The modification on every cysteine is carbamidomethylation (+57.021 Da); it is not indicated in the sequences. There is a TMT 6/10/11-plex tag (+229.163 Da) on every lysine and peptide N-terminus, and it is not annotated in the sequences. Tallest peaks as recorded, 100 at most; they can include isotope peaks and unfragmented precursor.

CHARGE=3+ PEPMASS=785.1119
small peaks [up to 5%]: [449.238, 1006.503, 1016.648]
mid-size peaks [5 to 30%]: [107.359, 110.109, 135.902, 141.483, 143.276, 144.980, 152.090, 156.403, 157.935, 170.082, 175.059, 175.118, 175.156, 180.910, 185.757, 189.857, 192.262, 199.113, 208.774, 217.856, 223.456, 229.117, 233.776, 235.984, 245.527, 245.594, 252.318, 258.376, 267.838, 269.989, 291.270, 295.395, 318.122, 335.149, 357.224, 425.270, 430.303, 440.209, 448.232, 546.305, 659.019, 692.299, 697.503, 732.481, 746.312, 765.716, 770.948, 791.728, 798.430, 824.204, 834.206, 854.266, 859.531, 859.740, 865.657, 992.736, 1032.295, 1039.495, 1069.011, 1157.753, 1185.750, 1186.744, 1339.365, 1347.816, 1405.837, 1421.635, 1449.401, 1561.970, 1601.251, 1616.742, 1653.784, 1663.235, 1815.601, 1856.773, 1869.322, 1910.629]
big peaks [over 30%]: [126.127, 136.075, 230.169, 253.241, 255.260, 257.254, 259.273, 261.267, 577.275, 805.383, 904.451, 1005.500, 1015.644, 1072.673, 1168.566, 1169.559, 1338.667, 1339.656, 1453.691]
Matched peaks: y1 +R 175.118, y2 +C 335.149, y3 +L 448.232, y4 +E 577.275, y5 +D 692.299, y6 +L 805.383, y7 +V 904.451, y8 +T 1005.500, y9 +Y 1168.566, y11 +GL 1338.667, y12 +D 1453.691, b5 1015.644, b6 +G 1072.673, b7 +L 1185.750, y2-NH3 318.122, a7 1157.753, int LD 229.117, imm(Y) 136.075, tag ion 230.169, tag reporter 126.127, y3 13C 449.238, y8 13C 1006.503, b5 13C 1016.648, b7 13C 1186.744
Peptide call: KLSLDGLYTVLDELCR
ID confidence: 98%
Chemical formula: C99[13C]8H179N23[15N]2O31S
Calculated mass: 2352.3129 Da
Explained intensity: 43%
Cleavages seen: 12 of 15
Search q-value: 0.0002
Observed mass: 2352.314 Da

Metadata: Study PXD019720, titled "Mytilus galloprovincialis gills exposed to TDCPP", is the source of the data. The sample under study is from Mytilus galloprovincialis. Sample conditions: run type: fraction series; material: gills; mixed conditions: control, solvent control (acetone) and TDCPP 10 µg/L at 7 and 28 days; extract: high pH reversed-phase peptide fraction; fraction: fraction 7. Protease used: trypsin. Note that the instrument was LTQ Orbitrap Elite.